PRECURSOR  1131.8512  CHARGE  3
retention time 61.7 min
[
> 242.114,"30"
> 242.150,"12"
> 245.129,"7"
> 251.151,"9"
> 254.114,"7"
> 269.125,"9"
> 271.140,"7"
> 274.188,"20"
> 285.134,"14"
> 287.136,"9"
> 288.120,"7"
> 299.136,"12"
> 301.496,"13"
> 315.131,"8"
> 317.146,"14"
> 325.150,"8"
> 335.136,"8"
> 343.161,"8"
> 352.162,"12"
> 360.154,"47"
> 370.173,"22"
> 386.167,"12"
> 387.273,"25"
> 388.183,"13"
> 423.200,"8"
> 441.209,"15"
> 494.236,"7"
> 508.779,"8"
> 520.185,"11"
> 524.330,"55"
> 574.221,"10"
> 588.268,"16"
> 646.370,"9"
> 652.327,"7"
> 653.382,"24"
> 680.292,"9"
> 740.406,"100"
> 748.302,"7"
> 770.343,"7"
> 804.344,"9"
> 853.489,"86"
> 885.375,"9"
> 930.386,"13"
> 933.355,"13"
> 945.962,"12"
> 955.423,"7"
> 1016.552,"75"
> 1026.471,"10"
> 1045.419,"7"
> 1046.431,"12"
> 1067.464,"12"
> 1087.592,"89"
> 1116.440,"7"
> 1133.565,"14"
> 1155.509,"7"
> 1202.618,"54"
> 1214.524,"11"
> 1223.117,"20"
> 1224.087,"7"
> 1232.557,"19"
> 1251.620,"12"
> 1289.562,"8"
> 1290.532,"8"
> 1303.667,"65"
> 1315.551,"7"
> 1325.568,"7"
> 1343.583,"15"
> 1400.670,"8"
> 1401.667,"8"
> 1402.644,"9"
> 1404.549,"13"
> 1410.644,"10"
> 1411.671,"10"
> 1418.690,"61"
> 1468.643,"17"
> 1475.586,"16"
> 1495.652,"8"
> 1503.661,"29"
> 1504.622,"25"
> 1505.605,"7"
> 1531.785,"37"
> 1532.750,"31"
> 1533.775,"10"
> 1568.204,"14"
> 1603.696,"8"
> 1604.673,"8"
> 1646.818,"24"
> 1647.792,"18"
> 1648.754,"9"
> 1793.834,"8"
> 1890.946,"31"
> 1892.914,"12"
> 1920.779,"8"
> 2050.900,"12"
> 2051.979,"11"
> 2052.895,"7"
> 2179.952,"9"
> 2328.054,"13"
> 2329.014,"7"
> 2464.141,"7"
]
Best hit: TSAGAADGDAIHFEC(cam)PFDLDTDAYLSEHLVR (confidence 0.99)
Modified residues: carbamidomethylation on C15 | Precursor mass error: +1.8 ppm | Explained intensity: 66% | Backbone bonds with an ion: 21 of 30 | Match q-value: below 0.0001
Assigned peaks: 274.19 y2 +VR, 387.27 y3 +L, 524.33 y4 +H, 653.38 y5 +E, 740.41 y6 +S, 853.49 y7 +L, 1016.55 y8 +Y, 508.78 y8 2+, 1087.59 y9 +A, 1202.62 y10 +D, 1303.67 y11 +T, 652.33 y11 2+, 1418.69 y12 +D, 1531.79 y13 +L, 1646.82 y14 +D, 1890.95 y16 +PF, 945.96 y16 2+, 2464.14 y20, 1232.56 y20 2+, 1410.64 y24 2+, 1503.66 y26 2+ +AD, 317.15 b4, 388.18 b5 +A, 1067.46 b12, 1214.52 b13 +F, 1343.58 b14 +E, 1400.67 y12-H2O, 1401.67 y12-NH3, 1155.51 y19-NH3 2+, 242.11 b3-H2O, 299.14 b4-H2O, 370.17 b5-H2O, 441.21 b6-H2O, 1325.57 b14-H2O, 245.13 int. PF, 251.15 int. IH, 271.14 int. AGAA, 285.13 int. HF, 287.14 int. SAGA, 288.12 int. TDA, 315.13 int. GAAD, 360.15 int. PFD, 520.19 int. C(cam)PFD, 588.27 int. PFDLD

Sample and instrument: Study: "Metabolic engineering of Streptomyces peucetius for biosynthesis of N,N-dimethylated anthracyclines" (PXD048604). Organism: Streptomyces peucetius subsp. caesius. Enzyme used for proteolysis: trypsin. Data were collected with HCD fragmentation on Q Exactive HF.